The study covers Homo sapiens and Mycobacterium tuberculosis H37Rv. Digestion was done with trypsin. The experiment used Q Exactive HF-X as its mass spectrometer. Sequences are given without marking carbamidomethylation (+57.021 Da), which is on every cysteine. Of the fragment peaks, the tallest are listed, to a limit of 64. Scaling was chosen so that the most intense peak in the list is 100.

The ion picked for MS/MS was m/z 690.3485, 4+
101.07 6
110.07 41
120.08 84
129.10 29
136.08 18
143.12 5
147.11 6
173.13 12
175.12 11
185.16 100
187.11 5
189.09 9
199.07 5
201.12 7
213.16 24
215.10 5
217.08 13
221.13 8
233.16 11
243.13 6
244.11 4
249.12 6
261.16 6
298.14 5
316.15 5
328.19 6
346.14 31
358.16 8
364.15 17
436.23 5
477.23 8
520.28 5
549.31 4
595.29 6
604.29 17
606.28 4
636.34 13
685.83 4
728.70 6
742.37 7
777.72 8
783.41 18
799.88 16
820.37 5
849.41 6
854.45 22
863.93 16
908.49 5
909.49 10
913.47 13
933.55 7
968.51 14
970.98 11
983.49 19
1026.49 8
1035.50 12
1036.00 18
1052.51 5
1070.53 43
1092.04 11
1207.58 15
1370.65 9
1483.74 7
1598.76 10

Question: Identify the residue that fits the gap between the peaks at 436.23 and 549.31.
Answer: The difference is 113.08, which corresponds to leucine or isoleucine (L/I), residue mass 113.08.

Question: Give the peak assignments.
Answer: y1 +R (175.12) | y3 +NF (436.23) | y4 +I (549.31) | y5 +S (636.34) | y6 +F (783.41) | y7 +A (854.45) | y8 +E (983.49) | y9 +S (1070.53) | y10 +H (1207.58) | y10++ (604.29) | y11 +Y (1370.65) | y11++ (685.83) | y12 +L (1483.74) | y12++ (742.37) | y13 +N(deam) (1598.76) | y13++ (799.88) | y14++ +K (863.93) | y15++ +V (913.47) | y16++ +D (970.98) | y17++ +E (1035.50) | y18++ +L (1092.04) | y21+++ +DTF (849.41) | b2 +LV (213.16) | b3 +D (328.19) | y9-H2O (1052.51) | y10-H2O++ (595.29) | y17-H2O++ (1026.49) | a2 (185.16) | int SI-CO (173.13) | int VD-CO (187.11) | int DT-CO (189.09) | int DT-H2O (199.07) | int SI (201.12) | int VD (215.10) | int DT (217.08) | int TF-CO (221.13) | int FL-CO (233.16) | int LE (243.13) | int TF (249.12) | int FL (261.16) | int VDT-H2O (298.14) | int VDT (316.15) | int DTF-H2O (346.14) | int LED (358.16) | int DTF (364.15) | int DTFL (477.23) | int KN(deam)LY (520.28) | immonium H (110.07) | immonium F (120.08) | immonium Y (136.08) | y17++ isotope (1036.00)

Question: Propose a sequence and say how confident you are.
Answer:
1. LVDTFLEDVKN(deam)LYHSEAFSINFR [secure, 99%]

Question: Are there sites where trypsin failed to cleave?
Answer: Count: 1. Location: after K10.

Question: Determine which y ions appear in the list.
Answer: y1, y3, y4, y5, y6, y7, y8, y9, y10, y11, y12, y13, y14, y15, y16, y17, y18 and y21.